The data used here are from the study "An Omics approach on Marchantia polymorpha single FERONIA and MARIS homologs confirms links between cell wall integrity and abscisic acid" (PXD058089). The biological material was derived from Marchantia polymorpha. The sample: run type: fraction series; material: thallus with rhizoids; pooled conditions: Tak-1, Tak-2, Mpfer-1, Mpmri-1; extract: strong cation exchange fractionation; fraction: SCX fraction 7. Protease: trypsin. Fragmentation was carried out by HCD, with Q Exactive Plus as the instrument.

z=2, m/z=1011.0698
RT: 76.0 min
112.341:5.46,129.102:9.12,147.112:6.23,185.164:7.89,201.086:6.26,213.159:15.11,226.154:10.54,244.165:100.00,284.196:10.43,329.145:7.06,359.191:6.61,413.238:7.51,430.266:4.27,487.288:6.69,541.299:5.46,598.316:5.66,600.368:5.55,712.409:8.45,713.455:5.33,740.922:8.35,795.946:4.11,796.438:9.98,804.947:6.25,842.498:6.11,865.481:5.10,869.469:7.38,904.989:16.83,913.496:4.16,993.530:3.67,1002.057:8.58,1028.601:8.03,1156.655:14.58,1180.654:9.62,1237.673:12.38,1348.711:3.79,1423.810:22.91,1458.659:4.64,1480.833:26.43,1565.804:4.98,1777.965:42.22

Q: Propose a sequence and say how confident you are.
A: VLAEQGPGIQSVELLKDPK (99%)

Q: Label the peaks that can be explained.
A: y1-H2O 129.10, y1 147.11, a2 185.16, AE internal 201.09, b2 213.16, y2-H2O 226.15, y2 244.17, b3 284.20, AEQ internal 329.15, y3 359.19, b4 413.24, y4 487.29, b5 541.30, b6 598.32, y5 600.37, y13(2+) 712.41, y6 713.46, y14(2+) 740.92, y15-H2O(2+) 795.95, y15-NH3(2+) 796.44, y15(2+) 804.95, y7 842.50, b9 865.48, y16(2+) 869.47, y17(2+) 904.99, b10 993.53, prec-H2O(2+) 1002.06, y9 1028.60, y10 1156.66, y13 1423.81, y14 1480.83, b17 1777.97